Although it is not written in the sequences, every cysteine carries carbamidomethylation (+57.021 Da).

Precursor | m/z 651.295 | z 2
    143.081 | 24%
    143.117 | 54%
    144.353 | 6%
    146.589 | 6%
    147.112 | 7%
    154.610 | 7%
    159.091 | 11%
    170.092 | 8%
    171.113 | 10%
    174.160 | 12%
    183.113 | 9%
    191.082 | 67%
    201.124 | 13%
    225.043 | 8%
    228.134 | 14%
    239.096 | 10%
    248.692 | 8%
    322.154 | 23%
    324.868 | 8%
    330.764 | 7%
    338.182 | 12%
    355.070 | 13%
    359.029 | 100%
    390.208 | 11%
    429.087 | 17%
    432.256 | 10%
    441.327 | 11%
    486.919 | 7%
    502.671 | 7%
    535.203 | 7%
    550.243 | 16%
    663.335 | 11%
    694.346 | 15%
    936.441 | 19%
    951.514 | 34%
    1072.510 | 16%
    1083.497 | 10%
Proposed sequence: SMFSWLGGDSSK (confidence 90%)
Modified residues: none
Theoretical neutral mass: 1300.5758 Da
Explained intensity: 25%
Bonds covered: 5 of 11
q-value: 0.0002
Neutral mass: 1300.575 Da
Order not shown by the fragments: S1-M2, S4-W5, G7-S11
Fragment matches: 191.082 is a2+ | 936.441 is y9+ | 550.243 is y6+ | 228.134 is int(LGG) | 159.091 is immonium W | 663.335 is y7+ | 1083.497 is y10+ | 147.112 is y1+

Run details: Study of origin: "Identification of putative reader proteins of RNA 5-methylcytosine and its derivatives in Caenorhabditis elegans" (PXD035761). Biological source: Caenorhabditis elegans. The sample: material: whole worm lysate, RNA bait pulldown; time: gravid adult; medium: NGM plates with E. coli HB101. enzyme=trypsin. Measured on Q Exactive. Note that fragments of known charge are reported as if singly charged.